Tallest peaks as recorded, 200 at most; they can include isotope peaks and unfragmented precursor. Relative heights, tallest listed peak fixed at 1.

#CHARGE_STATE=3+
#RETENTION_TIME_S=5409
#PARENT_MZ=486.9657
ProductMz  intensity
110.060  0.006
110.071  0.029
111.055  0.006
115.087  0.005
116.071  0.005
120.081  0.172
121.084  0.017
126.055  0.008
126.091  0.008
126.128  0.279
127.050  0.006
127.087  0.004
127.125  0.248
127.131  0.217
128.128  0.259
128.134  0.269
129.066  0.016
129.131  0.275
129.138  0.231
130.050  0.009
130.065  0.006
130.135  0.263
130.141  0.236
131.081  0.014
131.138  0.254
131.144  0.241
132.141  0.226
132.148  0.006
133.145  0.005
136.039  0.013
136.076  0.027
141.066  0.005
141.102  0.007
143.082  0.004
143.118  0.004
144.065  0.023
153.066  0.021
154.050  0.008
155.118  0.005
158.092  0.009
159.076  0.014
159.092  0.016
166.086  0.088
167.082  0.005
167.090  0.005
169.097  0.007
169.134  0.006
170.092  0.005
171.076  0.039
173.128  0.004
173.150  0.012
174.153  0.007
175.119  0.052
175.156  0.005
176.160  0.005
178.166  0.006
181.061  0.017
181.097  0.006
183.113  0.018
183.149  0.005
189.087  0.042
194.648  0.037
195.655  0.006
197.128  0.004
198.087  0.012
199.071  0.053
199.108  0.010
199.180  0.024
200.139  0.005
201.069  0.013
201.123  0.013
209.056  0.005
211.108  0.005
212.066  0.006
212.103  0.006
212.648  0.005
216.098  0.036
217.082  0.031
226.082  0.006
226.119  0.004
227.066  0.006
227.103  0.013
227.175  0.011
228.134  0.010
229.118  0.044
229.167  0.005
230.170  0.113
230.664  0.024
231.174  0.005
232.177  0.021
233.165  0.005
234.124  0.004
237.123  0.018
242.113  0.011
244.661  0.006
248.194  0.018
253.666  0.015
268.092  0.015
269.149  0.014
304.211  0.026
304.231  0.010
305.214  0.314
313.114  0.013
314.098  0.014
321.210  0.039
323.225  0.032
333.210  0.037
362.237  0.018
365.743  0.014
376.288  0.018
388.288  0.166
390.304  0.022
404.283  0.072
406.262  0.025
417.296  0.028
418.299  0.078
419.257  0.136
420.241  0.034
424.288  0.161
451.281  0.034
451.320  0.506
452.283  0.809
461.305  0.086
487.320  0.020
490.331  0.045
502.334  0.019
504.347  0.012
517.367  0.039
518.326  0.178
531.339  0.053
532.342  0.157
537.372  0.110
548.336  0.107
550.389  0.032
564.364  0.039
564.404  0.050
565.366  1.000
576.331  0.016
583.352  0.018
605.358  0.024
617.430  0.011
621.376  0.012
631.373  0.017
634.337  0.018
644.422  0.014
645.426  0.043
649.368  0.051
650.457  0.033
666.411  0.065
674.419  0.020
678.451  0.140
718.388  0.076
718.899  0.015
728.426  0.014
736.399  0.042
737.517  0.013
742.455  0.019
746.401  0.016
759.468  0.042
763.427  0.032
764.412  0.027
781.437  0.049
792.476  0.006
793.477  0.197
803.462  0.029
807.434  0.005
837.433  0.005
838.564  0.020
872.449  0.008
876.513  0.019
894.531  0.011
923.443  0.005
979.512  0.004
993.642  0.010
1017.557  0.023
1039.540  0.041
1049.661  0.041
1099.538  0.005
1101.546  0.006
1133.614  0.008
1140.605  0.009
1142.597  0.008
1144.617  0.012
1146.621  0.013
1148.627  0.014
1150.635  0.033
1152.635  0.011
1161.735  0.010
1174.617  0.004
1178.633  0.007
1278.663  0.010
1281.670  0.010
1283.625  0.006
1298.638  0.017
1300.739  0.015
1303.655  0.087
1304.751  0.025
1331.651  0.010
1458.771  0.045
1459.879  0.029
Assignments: {"451.32": "y1 +K[TMTpro]", "666.41": "y3 +NT", "781.44": "y4 +D", "452.28": "b1 +[TMTpro]-F", "565.37": "b2 +I", "678.45": "b3 +I", "793.48": "b4 +D", "763.43": "y4-H2O", "764.41": "y4-NH3", "876.51": "y5-H2O", "424.29": "a1", "537.37": "a2", "650.46": "a3", "198.09": "internal NT-H2O", "199.18": "internal II-CO", "201.12": "internal ID-CO", "216.10": "internal NT", "227.18": "internal II", "229.12": "internal ID", "120.08": "imm F", "305.21": "tag ion", "126.13": "tag reporter", "127.13": "tag reporter", "127.13": "tag reporter", "128.13": "tag reporter", "128.13": "tag reporter", "129.13": "tag reporter", "129.14": "tag reporter", "130.14": "tag reporter", "130.14": "tag reporter", "131.14": "tag reporter", "131.14": "tag reporter", "132.14": "tag reporter", "132.15": "tag reporter", "133.15": "tag reporter", "121.08": "imm F isotope"}
Possible sequences:
1) [TMTpro]-FIIDNTK[TMTpro]	35%
2) [TMTpro]-FLLDTNK[TMTpro]	30%
More than one sequence is compatible with the scan.
Observed mass: 1457.875 Da

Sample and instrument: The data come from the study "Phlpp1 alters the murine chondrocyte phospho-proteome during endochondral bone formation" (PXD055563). organism=Mus musculus. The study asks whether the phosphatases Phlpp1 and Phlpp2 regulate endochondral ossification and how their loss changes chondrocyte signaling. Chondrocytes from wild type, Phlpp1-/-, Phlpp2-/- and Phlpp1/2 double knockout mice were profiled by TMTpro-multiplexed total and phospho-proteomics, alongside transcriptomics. Experimental condition: material: chondrocytes; extract: total protein (unenriched); fraction: 07. Digestion of the proteins employed trypsin. What were the spectra measured on? Orbitrap Fusion Lumos.